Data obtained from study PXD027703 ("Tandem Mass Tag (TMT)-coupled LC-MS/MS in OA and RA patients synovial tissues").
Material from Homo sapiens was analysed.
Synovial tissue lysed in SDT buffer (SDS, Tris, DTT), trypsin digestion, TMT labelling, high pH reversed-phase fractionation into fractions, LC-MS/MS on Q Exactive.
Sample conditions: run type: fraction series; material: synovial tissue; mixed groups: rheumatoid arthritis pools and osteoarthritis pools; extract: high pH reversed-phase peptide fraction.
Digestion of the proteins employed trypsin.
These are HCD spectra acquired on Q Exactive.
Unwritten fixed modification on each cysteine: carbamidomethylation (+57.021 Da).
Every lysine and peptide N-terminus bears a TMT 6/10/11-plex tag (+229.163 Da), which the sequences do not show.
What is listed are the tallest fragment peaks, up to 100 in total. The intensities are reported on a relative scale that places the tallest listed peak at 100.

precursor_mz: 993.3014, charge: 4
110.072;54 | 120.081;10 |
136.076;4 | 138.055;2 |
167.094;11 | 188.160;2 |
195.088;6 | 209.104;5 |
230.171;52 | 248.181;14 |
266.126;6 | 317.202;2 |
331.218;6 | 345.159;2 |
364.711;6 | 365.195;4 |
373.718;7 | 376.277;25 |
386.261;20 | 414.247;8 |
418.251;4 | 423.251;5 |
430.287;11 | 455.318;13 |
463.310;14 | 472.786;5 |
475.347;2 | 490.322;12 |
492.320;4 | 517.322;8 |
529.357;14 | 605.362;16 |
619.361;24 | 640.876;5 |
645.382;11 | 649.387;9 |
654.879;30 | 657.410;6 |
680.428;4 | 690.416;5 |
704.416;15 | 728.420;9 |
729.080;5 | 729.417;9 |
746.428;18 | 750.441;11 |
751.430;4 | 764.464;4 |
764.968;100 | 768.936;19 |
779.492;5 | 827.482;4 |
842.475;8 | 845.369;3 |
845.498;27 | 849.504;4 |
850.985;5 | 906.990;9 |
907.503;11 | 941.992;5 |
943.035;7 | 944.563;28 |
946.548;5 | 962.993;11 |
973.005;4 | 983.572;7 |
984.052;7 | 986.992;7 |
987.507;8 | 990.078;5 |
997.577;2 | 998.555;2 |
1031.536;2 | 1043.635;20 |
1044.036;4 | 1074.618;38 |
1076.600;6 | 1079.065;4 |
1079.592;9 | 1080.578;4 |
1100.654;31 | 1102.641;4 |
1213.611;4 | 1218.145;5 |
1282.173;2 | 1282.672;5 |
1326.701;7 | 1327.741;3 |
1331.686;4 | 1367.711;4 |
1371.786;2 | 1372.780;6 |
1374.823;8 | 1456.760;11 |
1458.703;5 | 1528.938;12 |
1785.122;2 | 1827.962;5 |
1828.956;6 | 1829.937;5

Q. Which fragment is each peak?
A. 110.072 = imm. H, 120.081 = imm. F, 167.094 = internal GH-CO, 195.088 = internal GH, 209.104 = internal HA, 230.171 = cleaved tag, 266.126 = internal GHA, 331.218 = b1, 345.159 = internal CLA, 365.195 = internal VGHA, 376.277 = y1, 418.251 = b2, 455.318 = internal PK, 463.310 = y2, 517.322 = b3, 605.362 = y12(3+), 619.361 = b10(2+), 645.382 = b4, 649.387 = y3, 654.879 = b11(2+), 680.428 = internal PKPQ, 704.416 = b12(2+), 728.420 = b5-H2O, 746.428 = b5, 750.441 = y4, 764.968 = y9(2+), 768.936 = b13(2+), 827.482 = b6-H2O, 842.475 = b14(2+), 845.498 = b6, 849.504 = y5, 850.985 = y11(2+), 906.990 = b15(2+), 944.563 = b7, 986.992 = b16(2+), 998.555 = b24(3+), 1043.635 = b8, 1074.618 = y7, 1079.065 = b18(2+), 1100.654 = b9, 1282.173 = y18(2+), 1282.672 = y18(2+) iso1, 1528.938 = y9

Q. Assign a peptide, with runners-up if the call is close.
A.
- TSVQTVVVGHAVEFECLALGDPKPQVTWSK	confident, 99%

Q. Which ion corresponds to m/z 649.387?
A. Peak at m/z 649.387, assigned y3: the last 3 residues (WSK), charge 1+.

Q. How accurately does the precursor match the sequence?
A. With a calculated m/z of 993.2983, the error comes to +3.1 ppm.